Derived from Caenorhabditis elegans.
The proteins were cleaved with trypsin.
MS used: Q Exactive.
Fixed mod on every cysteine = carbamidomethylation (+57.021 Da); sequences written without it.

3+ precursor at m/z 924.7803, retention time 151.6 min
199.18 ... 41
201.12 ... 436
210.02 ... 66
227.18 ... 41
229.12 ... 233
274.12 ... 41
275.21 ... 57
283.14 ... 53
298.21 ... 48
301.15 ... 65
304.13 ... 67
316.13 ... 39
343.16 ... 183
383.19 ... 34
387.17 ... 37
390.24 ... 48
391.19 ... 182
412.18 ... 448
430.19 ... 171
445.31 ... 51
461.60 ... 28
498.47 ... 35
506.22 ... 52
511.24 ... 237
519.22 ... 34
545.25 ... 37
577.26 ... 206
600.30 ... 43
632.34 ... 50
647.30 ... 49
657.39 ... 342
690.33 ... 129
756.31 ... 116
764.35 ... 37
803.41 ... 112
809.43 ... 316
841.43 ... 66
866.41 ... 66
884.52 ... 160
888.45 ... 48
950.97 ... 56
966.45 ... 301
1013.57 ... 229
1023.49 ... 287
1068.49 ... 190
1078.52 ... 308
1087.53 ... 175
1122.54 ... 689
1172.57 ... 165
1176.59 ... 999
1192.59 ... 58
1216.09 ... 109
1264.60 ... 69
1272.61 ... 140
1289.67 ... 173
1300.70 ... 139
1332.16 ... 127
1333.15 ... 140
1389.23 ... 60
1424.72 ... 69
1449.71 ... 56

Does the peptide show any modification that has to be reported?
No, there is none to report.

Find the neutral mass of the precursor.
The m/z less the proton mass (1.00728), all multiplied by 3, is 2771.319 Da.

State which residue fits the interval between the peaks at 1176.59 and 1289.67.
A residue mass of 113.08, that of leucine or isoleucine (L/I), matches the observed gap of 113.08.

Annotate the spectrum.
{"y3": 391.19, "y4": 506.22, "y5": 577.26, "y6": 690.33, "y7": 803.41, "y10": 1176.59, "y11": 1289.67, "y17^2": 966.45, "y20^2": 1122.54, "y23^2": 1272.61, "b2": 229.12, "b3": 343.16, "b4": 430.19, "b6": 600.30, "b8": 841.43, "y19-NH3^2": 1078.52, "b4-H2O": 412.18, "b5-H2O": 511.24, "a2": 201.12, "int. II-CO": 199.18, "int. II": 227.18, "int. NSV-H2O": 283.14, "int. IIA": 298.21, "int. NSV": 301.15}

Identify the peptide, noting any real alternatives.
DINSVAQLSNCGSHLPFEIIADTDR
Reliability: 0.99
Other contenders: none found

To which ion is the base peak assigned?
You are looking at y10 at m/z 1176.59, which corresponds to the last 10 residues (PFEIIADTDR), charge 1+.

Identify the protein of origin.
Thioredoxin domain-containing protein (prdx-6, Q8MXT1), residues 82 to 106.

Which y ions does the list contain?
y3, y4, y5, y6, y7, y10, y11, y17, y20 and y23.